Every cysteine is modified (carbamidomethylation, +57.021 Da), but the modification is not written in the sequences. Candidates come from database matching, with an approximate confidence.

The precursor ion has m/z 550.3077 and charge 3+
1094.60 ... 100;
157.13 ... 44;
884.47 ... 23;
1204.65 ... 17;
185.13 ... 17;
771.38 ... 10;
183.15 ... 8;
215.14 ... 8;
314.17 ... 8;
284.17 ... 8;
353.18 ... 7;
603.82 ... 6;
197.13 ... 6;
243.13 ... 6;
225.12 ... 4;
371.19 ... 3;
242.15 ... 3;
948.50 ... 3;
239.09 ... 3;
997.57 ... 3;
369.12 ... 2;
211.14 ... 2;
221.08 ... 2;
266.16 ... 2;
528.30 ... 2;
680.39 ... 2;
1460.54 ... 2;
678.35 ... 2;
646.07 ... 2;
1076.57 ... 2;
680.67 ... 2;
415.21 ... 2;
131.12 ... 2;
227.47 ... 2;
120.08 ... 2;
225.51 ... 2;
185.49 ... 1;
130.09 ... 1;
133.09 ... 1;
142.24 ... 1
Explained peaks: [(1094.60, "y9"), (157.13, "a2"), (884.47, "y7"), (1204.65, "y10-H2O"), (185.13, "b2"), (771.38, "y6"), (183.15, "internal PI-CO"), (215.14, "internal IE-CO"), (314.17, "b3"), (284.17, "y2"), (353.18, "internal ELQ-H2O"), (243.13, "internal IE"), (225.12, "internal IE-H2O"), (371.19, "internal ELQ"), (242.15, "internal LQ"), (211.14, "internal PI"), (266.16, "y2-H2O"), (528.30, "y4"), (415.21, "y3"), (130.09, "y1-NH3")]
Interpretation: AIELQPILNELMHK
Reliability: confident
Modified residues: none
Protein: Glutathione synthetase (LOC113494305, A0A7E5VJC9)
Observed mass: 1647.901 Da

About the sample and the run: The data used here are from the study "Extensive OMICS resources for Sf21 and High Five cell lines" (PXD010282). Species in the dataset: Spodoptera frugiperda and Trichoplusia ni. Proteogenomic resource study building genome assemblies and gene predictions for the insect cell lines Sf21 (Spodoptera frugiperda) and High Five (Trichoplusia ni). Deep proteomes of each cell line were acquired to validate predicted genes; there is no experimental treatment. The digestion used trypsin. Multiply charged fragments may be listed at their singly charged m/z, since the data were charge-deconvoluted.